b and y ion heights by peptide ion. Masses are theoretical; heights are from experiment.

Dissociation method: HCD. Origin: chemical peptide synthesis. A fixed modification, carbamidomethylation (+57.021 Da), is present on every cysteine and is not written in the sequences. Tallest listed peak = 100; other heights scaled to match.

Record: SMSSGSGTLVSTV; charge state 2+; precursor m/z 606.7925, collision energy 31
1. 118.086;31 <y1>
2. 219.080;63 <b2>
3. 219.134;100 <y2>
4. 306.112;15 <b3>
5. 306.166;30 <y3>
6. 405.234;8 <y4>
7. 695.266;9 <b8>
8. 808.351;22 <b9>
9. 907.419;15 <b10>

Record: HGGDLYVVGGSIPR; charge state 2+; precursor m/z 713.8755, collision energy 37
1. 175.119;13 <y1>
2. 195.088;100 <b2>
3. 252.109;13 <b3>
4. 272.172;35 <y2>
5. 367.136;81 <b4>
6. 385.256;6 <y3>
7. 449.725;2 <b9++>
8. 472.288;3 <y4>
9. 478.235;5 <b10++>
10. 480.220;33 <b5>
11. 529.309;8 <y5>
12. 586.331;58 <y6>
13. 643.283;31 <b6>
14. 685.399;65 <y7>
15. 742.352;22 <b7>
16. 784.468;55 <y8>
17. 841.420;8 <b8>
18. 947.531;60 <y9>
19. 1042.495;5 <b11>
20. 1060.615;47 <y10>
21. 1155.579;1 <b12>
22. 1175.642;13 <y11>
23. 1232.663;40 <y12>
24. 1289.685;100 <y13>

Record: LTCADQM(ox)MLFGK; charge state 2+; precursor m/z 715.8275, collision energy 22
1. 147.113;17 <y1>
2. 204.134;32 <y2>
3. 215.139;26 <b2>
4. 351.203;18 <y3>
5. 446.207;8 <b4>
6. 464.287;10 <y4>
7. 561.234;7 <b5>
8. 608.762;100 <y10++>
9. 659.285;38 <y11++>
10. 689.292;5 <b6>
11. 742.363;13 <y6>
12. 870.421;15 <y7>
13. 985.448;35 <y8>
14. 1056.485;24 <y9>
15. 1080.452;6 <b9>
16. 1216.516;37 <y10>
17. 1227.521;8 <b10>

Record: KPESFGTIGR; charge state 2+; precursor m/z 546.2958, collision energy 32
1. 175.119;11 <y1>
2. 226.155;15 <b2>
3. 232.140;4 <y2>
4. 345.224;2 <y3>
5. 355.198;6 <b3>
6. 442.230;2 <b4>
7. 446.272;2 <y4>
8. 482.248;38 <y9++>
9. 503.294;18 <y5>
10. 589.298;4 <b5>
11. 650.362;12 <y6>
12. 737.394;41 <y7>
13. 860.451;1 <b8>
14. 866.437;38 <y8>
15. 917.473;2 <b9>
16. 963.489;100 <y9>

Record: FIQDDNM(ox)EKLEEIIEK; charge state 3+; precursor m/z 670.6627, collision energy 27
1. 147.113;5 <y1>
2. 261.160;22 <b2>
3. 276.155;7 <y2>
4. 389.239;6 <y3>
5. 437.250;1 <y7++>
6. 501.298;1 <y8++>
7. 502.324;3 <y4>
8. 504.245;1 <b4>
9. 565.819;1 <y9++>
10. 619.272;1 <b5>
11. 631.366;3 <y5>
12. 639.336;1 <y10++>
13. 690.311;1 <b11++>
14. 696.358;7 <y11++>
15. 753.871;10 <y12++>
16. 760.409;4 <y6>
17. 811.374;40 <b13++>
18. 811.385;40 <y13++>
19. 867.916;14 <b14++>
20. 873.493;5 <y7>
21. 875.414;100 <y14++>
22. 931.956;11 <y15++>
23. 1001.588;2 <y8>
24. 1009.393;1 <b8>
25. 1130.630;1 <y9>
26. 1391.709;1 <y11>

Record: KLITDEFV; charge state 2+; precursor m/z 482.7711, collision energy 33
1. 118.086;100 <y1>
2. 242.186;5 <b2>
3. 265.155;44 <y2>
4. 286.176;1 <b5++>
5. 350.697;1 <b6++>
6. 355.270;24 <b3>
7. 394.197;1 <y3>
8. 456.318;7 <b4>
9. 571.345;22 <b5>
10. 700.388;72 <b6>
11. 847.456;32 <b7>

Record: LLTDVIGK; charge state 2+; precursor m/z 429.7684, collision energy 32
1. 147.113;11 <y1>
2. 204.134;70 <y2>
3. 227.175;29 <b2>
4. 316.684;1 <y6++>
5. 317.218;64 <y3>
6. 328.223;1 <b3>
7. 373.226;1 <y7++>
8. 416.287;28 <y4>
9. 443.250;2 <b4>
10. 531.314;16 <y5>
11. 542.318;3 <b5>
12. 632.361;100 <y6>
13. 712.424;1 <b7>
14. 745.445;24 <y7>